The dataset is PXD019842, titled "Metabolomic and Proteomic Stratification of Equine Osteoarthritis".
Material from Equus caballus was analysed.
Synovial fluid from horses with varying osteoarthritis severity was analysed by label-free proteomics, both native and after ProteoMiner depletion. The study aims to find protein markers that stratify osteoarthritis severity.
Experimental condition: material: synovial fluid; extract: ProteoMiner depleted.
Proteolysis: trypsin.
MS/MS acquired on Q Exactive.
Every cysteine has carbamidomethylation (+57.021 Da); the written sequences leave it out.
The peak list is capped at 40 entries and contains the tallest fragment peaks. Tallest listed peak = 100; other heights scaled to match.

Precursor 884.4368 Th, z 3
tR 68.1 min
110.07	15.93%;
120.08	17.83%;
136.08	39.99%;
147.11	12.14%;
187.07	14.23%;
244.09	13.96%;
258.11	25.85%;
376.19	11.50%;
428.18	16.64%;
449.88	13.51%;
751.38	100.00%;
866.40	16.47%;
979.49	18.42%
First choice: ADAYFSPIHSQLDQVLDPSSFTGR
Estimated probability: 60%
Identified fragments: 751.38 y7 | 376.19 y7++ | 866.40 y8 | 979.49 y9 | 187.07 b2 | 258.11 b3 | 244.09 internal DQ | 110.07 imm H | 120.08 imm F | 136.08 imm Y